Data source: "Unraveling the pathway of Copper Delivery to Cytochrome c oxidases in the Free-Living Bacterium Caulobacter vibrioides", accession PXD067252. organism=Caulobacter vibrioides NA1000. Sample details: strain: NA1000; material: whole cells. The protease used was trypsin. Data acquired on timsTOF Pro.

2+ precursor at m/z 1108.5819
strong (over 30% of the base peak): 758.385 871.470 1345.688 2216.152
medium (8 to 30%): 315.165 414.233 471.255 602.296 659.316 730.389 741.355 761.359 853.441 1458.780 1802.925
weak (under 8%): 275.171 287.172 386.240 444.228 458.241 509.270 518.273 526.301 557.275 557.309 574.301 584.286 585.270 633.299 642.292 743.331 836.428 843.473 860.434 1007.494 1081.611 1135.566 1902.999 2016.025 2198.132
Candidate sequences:
1. SNLVGMGVLPLQFVQDGWQK, 0.99
Modifications: none
Formula: C101H158N26O28S
Calculated mass: 2215.1460 Da
Matched intensity: 84%
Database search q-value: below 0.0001
Protein's organism: Caulobacter vibrioides
Neutral mass: 2215.149 Da
Residues whose order the peaks leave open: S1-L3, P10-L11, G17-W18, Q19-K20
Interpreted peaks:
- prec+, 2216.152
- b9+, 871.470
- b8+, 758.385
- y11+, 1345.688
- b3+, 315.165
- y12+, 1458.780
- b7+, 659.316
- b4+, 414.233
- b8-NH3+, 741.355
- b6+, 602.296
- y6+, 761.359
- a8+, 730.389
- y16+, 1802.925
- b5+, 471.255
- y4+, 518.273
- y5+, 633.299
- b6-NH3+, 585.270
- y7+, 860.434
- b7-NH3+, 642.292
- a9+, 843.473
- y3-NH3+, 444.228
- b11+, 1081.611
- a4+, 386.240
- y8+, 1007.494
- b6-H2O+, 584.286
- y2+, 275.171
- a6+, 574.301
- a3+, 287.172